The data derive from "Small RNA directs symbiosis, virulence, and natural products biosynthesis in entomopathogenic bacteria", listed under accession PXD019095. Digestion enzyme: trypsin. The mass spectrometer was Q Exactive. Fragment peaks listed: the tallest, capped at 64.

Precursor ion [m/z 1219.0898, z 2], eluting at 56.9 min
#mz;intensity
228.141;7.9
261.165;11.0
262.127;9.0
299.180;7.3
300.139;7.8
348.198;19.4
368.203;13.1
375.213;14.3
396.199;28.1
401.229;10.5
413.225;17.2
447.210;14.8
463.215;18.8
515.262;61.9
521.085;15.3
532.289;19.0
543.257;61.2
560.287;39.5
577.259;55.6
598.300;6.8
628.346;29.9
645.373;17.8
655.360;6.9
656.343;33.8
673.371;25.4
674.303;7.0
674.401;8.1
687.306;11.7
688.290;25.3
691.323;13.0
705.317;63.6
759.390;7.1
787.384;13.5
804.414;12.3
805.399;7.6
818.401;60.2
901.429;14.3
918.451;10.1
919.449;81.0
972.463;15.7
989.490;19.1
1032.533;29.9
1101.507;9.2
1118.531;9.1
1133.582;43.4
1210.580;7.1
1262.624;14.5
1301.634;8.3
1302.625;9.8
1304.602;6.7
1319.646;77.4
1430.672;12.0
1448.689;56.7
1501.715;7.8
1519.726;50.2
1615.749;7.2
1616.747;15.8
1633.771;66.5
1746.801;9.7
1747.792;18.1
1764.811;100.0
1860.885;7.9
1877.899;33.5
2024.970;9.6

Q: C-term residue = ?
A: K (lysine).

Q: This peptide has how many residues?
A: 23 residues long.

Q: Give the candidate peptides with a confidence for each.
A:
1. LGGANFIMNAEGETLTLQNDSNK 99%

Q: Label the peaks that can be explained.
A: 1764.811 -> y16, 919.449 -> y8, 1319.646 -> y12, 1633.771 -> y15, 705.317 -> y6, 543.257 -> b6-NH3, 818.401 -> y7, 1448.689 -> y13, 577.259 -> y5, 1519.726 -> y14, 1133.582 -> y10, 560.287 -> b6, 656.343 -> b7-NH3, 1877.899 -> y17, 1032.533 -> y9, 673.371 -> b7, 688.290 -> y6-NH3, 989.490 -> b10, 532.289 -> a6, 463.215 -> y4, 1747.792 -> y16-NH3, 645.373 -> a7, 1616.747 -> y15-NH3, 972.463 -> b10-NH3, 1262.624 -> y11, 901.429 -> b9-NH3, 787.384 -> b8-NH3, 804.414 -> b8, 1430.672 -> y13-H2O, 687.306 -> y6-H2O, 261.165 -> internal-FI, 918.451 -> b9, 1302.625 -> y12-NH3, 1746.801 -> y16-H2O, 2024.970 -> y18, 1101.507 -> b11-NH3, 1118.531 -> b11, 1301.634 -> y12-H2O, 1501.715 -> b15-NH3, 1615.749 -> y15-H2O, 1210.580 -> precursor-NH3(2+), 655.360 -> b7-H2O, 1304.602 -> b13

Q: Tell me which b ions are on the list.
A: b6, b7, b8, b9, b10, b11 and b13.